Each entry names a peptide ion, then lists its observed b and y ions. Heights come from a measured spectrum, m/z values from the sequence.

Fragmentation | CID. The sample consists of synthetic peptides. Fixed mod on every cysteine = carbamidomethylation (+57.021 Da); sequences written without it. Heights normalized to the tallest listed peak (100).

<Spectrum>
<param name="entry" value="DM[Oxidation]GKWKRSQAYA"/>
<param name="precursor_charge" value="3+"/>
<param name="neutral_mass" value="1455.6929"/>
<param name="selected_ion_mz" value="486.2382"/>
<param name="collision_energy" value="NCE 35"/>
<peaks>
  <Peak mz="253.118" intensity="11" annotation="y2"/>
  <Peak mz="263.070" intensity="6" annotation="b2"/>
  <Peak mz="317.636" intensity="1" annotation="b5++"/>
  <Peak mz="320.091" intensity="1" annotation="b3"/>
  <Peak mz="324.155" intensity="1" annotation="y3"/>
  <Peak mz="412.225" intensity="2" annotation="y7++"/>
  <Peak mz="452.214" intensity="2" annotation="y4"/>
  <Peak mz="459.734" intensity="3" annotation="b7++"/>
  <Peak mz="503.250" intensity="1" annotation="b8++"/>
  <Peak mz="505.264" intensity="3" annotation="y8++"/>
  <Peak mz="539.246" intensity="4" annotation="y5"/>
  <Peak mz="567.280" intensity="6" annotation="b9++"/>
  <Peak mz="569.312" intensity="1" annotation="y9++"/>
  <Peak mz="597.823" intensity="29" annotation="y10++"/>
  <Peak mz="602.798" intensity="56" annotation="b10++"/>
  <Peak mz="634.265" intensity="1" annotation="b5"/>
  <Peak mz="671.340" intensity="1" annotation="y11++"/>
  <Peak mz="684.330" intensity="100" annotation="b11++"/>
  <Peak mz="695.347" intensity="1" annotation="y6"/>
  <Peak mz="762.360" intensity="1" annotation="b6"/>
  <Peak mz="823.442" intensity="1" annotation="y7"/>
  <Peak mz="918.461" intensity="1" annotation="b7"/>
  <Peak mz="1009.521" intensity="1" annotation="y8"/>
</peaks>
</Spectrum>

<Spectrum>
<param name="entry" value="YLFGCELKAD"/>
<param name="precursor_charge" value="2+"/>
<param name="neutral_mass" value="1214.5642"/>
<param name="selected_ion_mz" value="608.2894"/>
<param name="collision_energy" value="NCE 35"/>
<peaks>
  <Peak mz="205.082" intensity="10" annotation="y2"/>
  <Peak mz="277.155" intensity="39" annotation="b2"/>
  <Peak mz="288.155" intensity="1" annotation="y5++"/>
  <Peak mz="333.177" intensity="22" annotation="y3"/>
  <Peak mz="368.171" intensity="1" annotation="y6++"/>
  <Peak mz="396.681" intensity="1" annotation="y7++"/>
  <Peak mz="424.223" intensity="9" annotation="b3"/>
  <Peak mz="446.261" intensity="7" annotation="y4"/>
  <Peak mz="470.216" intensity="36" annotation="y8++"/>
  <Peak mz="481.245" intensity="3" annotation="b4"/>
  <Peak mz="506.252" intensity="19" annotation="b8++"/>
  <Peak mz="526.758" intensity="5" annotation="y9++"/>
  <Peak mz="541.771" intensity="51" annotation="b9++"/>
  <Peak mz="575.304" intensity="12" annotation="y5"/>
  <Peak mz="641.275" intensity="4" annotation="b5"/>
  <Peak mz="735.334" intensity="14" annotation="y6"/>
  <Peak mz="770.318" intensity="7" annotation="b6"/>
  <Peak mz="792.356" intensity="37" annotation="y7"/>
  <Peak mz="883.402" intensity="30" annotation="b7"/>
  <Peak mz="939.424" intensity="100" annotation="y8"/>
  <Peak mz="1011.497" intensity="35" annotation="b8"/>
  <Peak mz="1052.508" intensity="4" annotation="y9"/>
  <Peak mz="1082.534" intensity="4" annotation="b9"/>
</peaks>
</Spectrum>

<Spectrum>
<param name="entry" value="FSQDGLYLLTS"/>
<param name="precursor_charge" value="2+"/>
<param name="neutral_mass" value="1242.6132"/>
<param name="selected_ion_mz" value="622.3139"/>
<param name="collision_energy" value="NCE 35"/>
<peaks>
  <Peak mz="207.098" intensity="3" annotation="y2"/>
  <Peak mz="235.108" intensity="1" annotation="b2"/>
  <Peak mz="320.182" intensity="4" annotation="y3"/>
  <Peak mz="363.166" intensity="1" annotation="b3"/>
  <Peak mz="433.266" intensity="14" annotation="y4"/>
  <Peak mz="478.193" intensity="3" annotation="b4"/>
  <Peak mz="535.215" intensity="2" annotation="b5"/>
  <Peak mz="596.329" intensity="100" annotation="y5"/>
  <Peak mz="648.299" intensity="89" annotation="b6"/>
  <Peak mz="709.413" intensity="1" annotation="y6"/>
  <Peak mz="766.435" intensity="1" annotation="y7"/>
  <Peak mz="811.362" intensity="21" annotation="b7"/>
  <Peak mz="881.461" intensity="1" annotation="y8"/>
  <Peak mz="924.446" intensity="9" annotation="b8"/>
  <Peak mz="1009.520" intensity="1" annotation="y9"/>
  <Peak mz="1037.530" intensity="10" annotation="b9"/>
  <Peak mz="1096.552" intensity="1" annotation="y10"/>
  <Peak mz="1138.578" intensity="1" annotation="b10"/>
</peaks>
</Spectrum>